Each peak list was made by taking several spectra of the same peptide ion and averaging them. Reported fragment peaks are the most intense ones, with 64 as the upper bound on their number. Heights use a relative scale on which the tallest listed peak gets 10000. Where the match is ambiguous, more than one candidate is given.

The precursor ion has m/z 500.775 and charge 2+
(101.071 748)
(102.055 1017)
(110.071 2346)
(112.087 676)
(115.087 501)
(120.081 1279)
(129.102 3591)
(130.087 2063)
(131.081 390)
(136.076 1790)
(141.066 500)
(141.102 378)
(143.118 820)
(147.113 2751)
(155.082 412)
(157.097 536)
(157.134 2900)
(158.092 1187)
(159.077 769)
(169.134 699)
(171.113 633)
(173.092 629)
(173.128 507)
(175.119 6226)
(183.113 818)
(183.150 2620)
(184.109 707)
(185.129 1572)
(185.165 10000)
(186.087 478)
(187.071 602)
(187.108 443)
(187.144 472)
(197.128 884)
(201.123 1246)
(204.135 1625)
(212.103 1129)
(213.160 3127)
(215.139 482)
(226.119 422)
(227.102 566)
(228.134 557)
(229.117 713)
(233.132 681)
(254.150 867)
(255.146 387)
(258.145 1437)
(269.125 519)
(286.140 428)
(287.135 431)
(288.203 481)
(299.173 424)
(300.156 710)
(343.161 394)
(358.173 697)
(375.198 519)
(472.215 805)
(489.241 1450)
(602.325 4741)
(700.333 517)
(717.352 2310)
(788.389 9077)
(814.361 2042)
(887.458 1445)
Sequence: LVADINAER (0.99)
Modifications: none | Molecular formula: C42H73N13O15 | Share of listed intensity explained: 56% | Bond coverage: 7 of 8 | Protein: Probable chaperone-like protein YdbL (ydbL, P76076) | Position in protein: 53-61 | Species: Escherichia coli
Fragment ions:
185.165 a2
788.389 y7
175.119 y1
602.325 y5
213.160 b2
717.352 y6
489.241 y4
887.458 y8
201.123 DI-CO internal
158.092 y1-NH3
102.055 imm(E)
143.118 VA-CO internal
472.215 y4-NH3
159.077 AD-CO internal
229.117 DI internal
300.156 ADI internal
358.173 y3-NH3
112.087 imm(R-NH3)
171.113 VA internal
187.071 AD internal
228.134 IN internal
375.198 y3
186.087 NA internal
287.135 y2-NH3
286.140 VAD internal
299.173 INA internal
343.161 DIN internal

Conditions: Organism: Escherichia coli. Fragmentation method: HCD.